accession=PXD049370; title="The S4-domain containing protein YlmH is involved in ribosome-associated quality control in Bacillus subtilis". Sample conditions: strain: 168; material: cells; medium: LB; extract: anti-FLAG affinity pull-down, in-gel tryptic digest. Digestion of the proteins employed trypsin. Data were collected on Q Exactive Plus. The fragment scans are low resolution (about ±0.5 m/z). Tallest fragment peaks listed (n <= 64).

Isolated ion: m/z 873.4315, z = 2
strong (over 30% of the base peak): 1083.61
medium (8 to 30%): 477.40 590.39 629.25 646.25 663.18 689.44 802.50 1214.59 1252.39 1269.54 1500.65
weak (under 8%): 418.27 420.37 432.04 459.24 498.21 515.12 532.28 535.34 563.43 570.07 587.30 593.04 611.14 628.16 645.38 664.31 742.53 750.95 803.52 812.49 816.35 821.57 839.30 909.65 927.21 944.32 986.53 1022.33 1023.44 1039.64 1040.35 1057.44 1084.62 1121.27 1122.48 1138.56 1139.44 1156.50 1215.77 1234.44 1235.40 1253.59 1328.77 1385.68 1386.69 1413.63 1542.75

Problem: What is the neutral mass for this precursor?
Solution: Take the m/z, subtract 1.00728, multiply what remains by 2, and you get 1744.848 Da.

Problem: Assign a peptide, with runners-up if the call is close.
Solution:
- NMDGNMPLALVIGSEGK | 99%

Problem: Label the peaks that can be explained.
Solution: 420.37 = y4+, 515.12 = b5-NH3+, 532.28 = b5+, 590.39 = y6+, 646.25 = b6-NH3+, 663.18 = b6+, 664.31 = b6+ isotope, 689.44 = y7+, 750.95 = y15++, 802.50 = y8+, 803.52 = y8+ isotope, 944.32 = b9+, 986.53 = y10+, 1040.35 = b10-NH3+, 1057.44 = b10+, 1083.61 = y11+, 1084.62 = y11+ isotope, 1138.56 = b11-H2O+, 1139.44 = b11-NH3+, 1156.50 = b11+, 1214.59 = y12+, 1215.77 = y12+ isotope, 1269.54 = b12+, 1328.77 = y13+, 1413.63 = b14+, 1500.65 = y15+, 1542.75 = b15+

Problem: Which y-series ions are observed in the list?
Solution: y4, y6, y7, y8, y10, y11, y12, y13 and y15.

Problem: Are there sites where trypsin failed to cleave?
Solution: Missed sites: 0.

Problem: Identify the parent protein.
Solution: Putative TrmH family tRNA/rRNA methyltransferase YacO (yacO, Q06753), residues 186 to 202.

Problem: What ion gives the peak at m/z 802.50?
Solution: The peak at m/z 802.50 is the ion y8+, which here means the last 8 residues (LVIGSEGK), charge 1+.